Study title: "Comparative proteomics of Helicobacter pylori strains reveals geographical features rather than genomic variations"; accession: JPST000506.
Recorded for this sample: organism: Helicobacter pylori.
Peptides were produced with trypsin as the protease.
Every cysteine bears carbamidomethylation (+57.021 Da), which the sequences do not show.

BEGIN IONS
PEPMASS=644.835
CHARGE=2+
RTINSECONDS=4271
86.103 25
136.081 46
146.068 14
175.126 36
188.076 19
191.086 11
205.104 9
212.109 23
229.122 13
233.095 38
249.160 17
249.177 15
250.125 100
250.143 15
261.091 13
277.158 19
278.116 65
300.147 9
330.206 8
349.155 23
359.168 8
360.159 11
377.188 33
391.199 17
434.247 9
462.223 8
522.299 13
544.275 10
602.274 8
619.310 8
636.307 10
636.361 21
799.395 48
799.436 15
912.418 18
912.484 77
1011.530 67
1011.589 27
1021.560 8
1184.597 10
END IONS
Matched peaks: 175.126 y1+ | 522.299 y4+ | 636.361 y5+ | 799.395 y6+ | 912.484 y7+ | 1011.589 y8+ | 278.116 b2+ | 377.188 b3+ | 434.247 y3-NH3+ | 619.310 y5-NH3+ | 261.091 b2-NH3+ | 359.168 b3-H2O+ | 360.159 b3-NH3+ | 250.125 a2+ | 636.307 precursor-NH3++ | 249.160 internal IY-CO | 277.158 internal IY | 349.155 internal YNA | 391.199 internal IYN
Candidate: NYVIYNAYLR
Chance of being right: 99%
Modifications: none; Chemical formula: C61H89N15O16; Bond coverage: 6 of 9